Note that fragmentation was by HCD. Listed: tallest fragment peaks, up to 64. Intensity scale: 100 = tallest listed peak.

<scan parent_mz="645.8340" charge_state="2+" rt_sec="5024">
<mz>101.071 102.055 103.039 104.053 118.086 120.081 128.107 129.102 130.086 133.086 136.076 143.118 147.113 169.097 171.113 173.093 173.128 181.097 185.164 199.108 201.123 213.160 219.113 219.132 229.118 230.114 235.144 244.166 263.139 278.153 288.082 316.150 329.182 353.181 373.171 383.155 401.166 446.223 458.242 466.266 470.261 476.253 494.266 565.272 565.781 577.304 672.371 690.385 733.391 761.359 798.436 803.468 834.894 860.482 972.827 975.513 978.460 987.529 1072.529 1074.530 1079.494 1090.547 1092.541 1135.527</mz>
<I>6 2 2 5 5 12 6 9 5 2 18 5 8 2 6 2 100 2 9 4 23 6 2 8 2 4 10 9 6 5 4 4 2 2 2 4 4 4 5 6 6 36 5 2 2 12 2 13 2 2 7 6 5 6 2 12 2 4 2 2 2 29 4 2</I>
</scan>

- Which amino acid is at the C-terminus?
  Lysine, i.e. K.

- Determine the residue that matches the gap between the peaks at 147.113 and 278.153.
  The gap comes to 131.040. The residue that fits is methionine (M), residue mass 131.040.

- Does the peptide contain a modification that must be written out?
  Yes, modified as follows: deamidation on N4.

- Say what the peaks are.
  [(173.128, "a2"), (476.253, "y4"), (1090.547, "y10"), (201.123, "b2"), (690.385, "y6"), (577.304, "y5"), (975.513, "y9"), (129.102, "y1-H2O"), (147.113, "y1"), (803.468, "y7"), (171.113, "int. GL"), (278.153, "y2"), (104.053, "Imm-M"), (143.118, "int. GL-CO"), (130.086, "y1-NH3"), (458.242, "y4-H2O"), (288.082, "int. DN(deam)G"), (199.108, "int. TP"), (316.150, "b3"), (401.166, "int. IDN(deam)G"), (1072.529, "y10-H2O"), (229.118, "int. ID"), (181.097, "int. TP-H2O"), (672.371, "y6-H2O")]

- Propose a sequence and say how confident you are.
  SIDN(deam)GLLTPTMK (0.99)